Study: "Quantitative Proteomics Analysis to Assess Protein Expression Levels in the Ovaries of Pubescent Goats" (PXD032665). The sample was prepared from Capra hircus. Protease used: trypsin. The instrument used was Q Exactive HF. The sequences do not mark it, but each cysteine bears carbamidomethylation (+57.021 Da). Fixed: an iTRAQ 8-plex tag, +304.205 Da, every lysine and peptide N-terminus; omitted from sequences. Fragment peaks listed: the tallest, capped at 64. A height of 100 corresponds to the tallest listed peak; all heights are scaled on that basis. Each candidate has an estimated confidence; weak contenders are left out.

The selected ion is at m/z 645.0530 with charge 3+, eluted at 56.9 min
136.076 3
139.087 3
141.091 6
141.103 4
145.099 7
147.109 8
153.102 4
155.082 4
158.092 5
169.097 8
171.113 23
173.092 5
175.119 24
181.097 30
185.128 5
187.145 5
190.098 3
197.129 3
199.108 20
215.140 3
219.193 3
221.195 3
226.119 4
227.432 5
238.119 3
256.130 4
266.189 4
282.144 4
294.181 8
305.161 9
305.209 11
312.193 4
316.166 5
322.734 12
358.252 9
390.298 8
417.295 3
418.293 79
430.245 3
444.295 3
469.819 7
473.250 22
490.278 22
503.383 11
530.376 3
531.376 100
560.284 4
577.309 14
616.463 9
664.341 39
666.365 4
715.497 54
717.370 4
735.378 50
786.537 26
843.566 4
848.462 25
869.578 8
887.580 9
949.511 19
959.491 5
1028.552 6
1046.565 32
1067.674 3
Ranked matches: {"LLLAATPTLASSPAFR": 0.99}
Formula: C82[13C]7H149N22[15N]O24 | Theoretical neutral mass: 1932.1351 Da | Precursor mass error: +1.1 ppm | Intensity explained: 86% | Bond coverage: 12 of 15 | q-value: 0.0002
Interpreted peaks:
136.076 3 n/a
139.087 3 n/a
141.091 6 n/a
141.103 4 int. PA-CO
145.099 7 n/a
147.109 8 n/a
153.102 4 n/a
155.082 4 int. AT-H2O
158.092 5 y1-NH3
169.097 8 int. PA
171.113 23 int. TP-CO
173.092 5 int. AT
175.119 24 y1
181.097 30 int. TP-H2O
185.128 5 int. LA
187.145 5 int. TL-CO
190.098 3 n/a
197.129 3 int. TL-H2O
199.108 20 int. TP
215.140 3 int. TL
219.193 3 n/a
221.195 3 n/a
226.119 4 n/a
227.432 5 n/a
238.119 3 int. SPA-H2O
256.130 4 int. SPA
266.189 4 n/a
282.144 4 n/a
294.181 8 int. PTL-H2O
305.161 9 y2-NH3
305.209 11 n/a
312.193 4 int. PTL
316.166 5 int. PAF
322.734 12 n/a
358.252 9 n/a
390.298 8 a1
417.295 3 n/a
418.293 79 b1
430.245 3 n/a
444.295 3 n/a
469.819 7 n/a
473.250 22 y4-NH3
490.278 22 y4
503.383 11 a2
530.376 3 n/a
531.376 100 b2
560.284 4 y5-NH3
577.309 14 y5
616.463 9 a3
664.341 39 y6
666.365 4 n/a
715.497 54 b4
717.370 4 y7-H2O
735.378 50 y7
786.537 26 b5
843.566 4 n/a
848.462 25 y8
869.578 8 b6-H2O
887.580 9 b6
949.511 19 y9
959.491 5 n/a
1028.552 6 y10-H2O
1046.565 32 y10
1067.674 3 b8-H2O